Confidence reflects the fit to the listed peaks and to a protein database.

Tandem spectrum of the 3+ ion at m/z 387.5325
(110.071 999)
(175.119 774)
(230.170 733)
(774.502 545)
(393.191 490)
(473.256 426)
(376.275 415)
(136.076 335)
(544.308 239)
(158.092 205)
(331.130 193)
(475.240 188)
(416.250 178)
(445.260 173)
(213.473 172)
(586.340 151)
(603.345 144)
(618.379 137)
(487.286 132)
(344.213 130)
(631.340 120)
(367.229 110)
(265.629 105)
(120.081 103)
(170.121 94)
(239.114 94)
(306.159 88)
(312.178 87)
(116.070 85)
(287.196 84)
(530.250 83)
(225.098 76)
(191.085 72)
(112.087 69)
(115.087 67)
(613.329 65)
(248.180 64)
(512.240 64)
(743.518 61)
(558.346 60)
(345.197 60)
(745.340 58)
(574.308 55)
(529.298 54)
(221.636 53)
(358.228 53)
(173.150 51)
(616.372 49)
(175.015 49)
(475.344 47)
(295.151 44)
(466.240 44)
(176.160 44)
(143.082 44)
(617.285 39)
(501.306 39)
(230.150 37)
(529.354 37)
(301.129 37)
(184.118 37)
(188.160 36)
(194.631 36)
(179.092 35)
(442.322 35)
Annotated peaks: y1 at 175.119, y2 at 306.159, y3 at 393.191, y4 at 530.250, y4 2+ at 265.629, y5 at 617.285, y7 at 745.340, b1 at 416.250, b2 at 487.286, b3 at 544.308, b4 at 631.340, y1-NH3 at 158.092, y4-H2O at 512.240, b4-H2O at 613.329, a4 at 603.345, immonium H at 110.071, immonium R-NH3 at 112.087, intact tag at 230.170
Assignment: (+229.16)-WAGSHSMR
Est. probability: 99%
Mods: a TMT 6/10/11-plex tag on the N-terminus
Molecular formula: C47[13C]4H78N15[15N]O13S
Precursor error: -0.2 ppm
Intensity explained: 48%
Bonds covered: 7 of 7

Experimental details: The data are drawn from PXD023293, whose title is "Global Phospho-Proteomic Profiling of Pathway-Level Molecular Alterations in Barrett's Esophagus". The sample under study is from Homo sapiens. Sample conditions: material: esophageal biopsy; multiplexed: Barrett's esophagus, paired adjacent normal and non-Barrett's control biopsies. Protease: trypsin. Acquired on Q Exactive HF-X. The peak lists were processed by MaxQuant, which moves fragments of known charge to their 1+ m/z.